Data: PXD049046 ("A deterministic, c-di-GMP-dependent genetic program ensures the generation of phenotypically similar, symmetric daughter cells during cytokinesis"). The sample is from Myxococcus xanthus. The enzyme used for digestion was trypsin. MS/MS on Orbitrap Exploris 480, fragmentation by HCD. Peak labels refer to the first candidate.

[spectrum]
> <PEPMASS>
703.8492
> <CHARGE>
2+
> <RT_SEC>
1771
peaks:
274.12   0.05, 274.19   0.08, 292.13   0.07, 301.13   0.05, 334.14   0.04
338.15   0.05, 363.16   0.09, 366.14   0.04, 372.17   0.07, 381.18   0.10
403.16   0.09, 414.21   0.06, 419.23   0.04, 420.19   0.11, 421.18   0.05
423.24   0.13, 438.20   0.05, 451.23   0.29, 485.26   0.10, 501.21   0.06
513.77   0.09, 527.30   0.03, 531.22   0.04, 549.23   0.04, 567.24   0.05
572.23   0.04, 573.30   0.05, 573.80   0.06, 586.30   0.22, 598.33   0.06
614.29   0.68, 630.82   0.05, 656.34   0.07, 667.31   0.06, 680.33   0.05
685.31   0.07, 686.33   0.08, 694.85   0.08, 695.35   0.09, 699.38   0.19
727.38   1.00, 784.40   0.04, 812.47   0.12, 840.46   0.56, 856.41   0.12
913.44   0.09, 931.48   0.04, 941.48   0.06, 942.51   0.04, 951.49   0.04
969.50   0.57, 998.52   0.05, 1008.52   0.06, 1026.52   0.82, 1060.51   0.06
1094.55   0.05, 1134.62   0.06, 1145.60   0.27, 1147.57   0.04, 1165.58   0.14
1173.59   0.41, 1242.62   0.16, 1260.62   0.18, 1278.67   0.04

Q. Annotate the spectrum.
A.
274.12  internal GFS-H2O
292.13  internal GFS
301.13  internal HY
334.14  internal EGF
338.15  internal EAH
363.16  y(3)-H2O
372.17  internal AHY
381.18  y(3)
414.21  internal HYL
420.19  y(4)-H2O
423.24  a(4)
438.20  y(4)
451.23  b(4)
485.26  b(8) 2+
501.21  internal EAHY
513.77  b(9) 2+
527.30  internal HYLL
549.23  y(5)-H2O
567.24  y(5)
586.30  a(5)
614.29  b(5)
630.82  b(11) 2+
694.85  parent-H2O 2+
695.35  parent-H2O 2+ M+1
699.38  a(6)
727.38  b(6)
812.47  a(7)
840.46  b(7)
951.49  b(8)-H2O
969.50  b(8)
1008.52  b(9)-H2O
1026.52  b(9)
1145.60  a(10)
1173.59  b(10)
1242.62  b(11)-H2O
1260.62  b(11)

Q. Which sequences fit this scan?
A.
- IEAHYLLEGFSQ - 0.99

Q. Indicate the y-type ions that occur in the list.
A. y3, y4 and y5.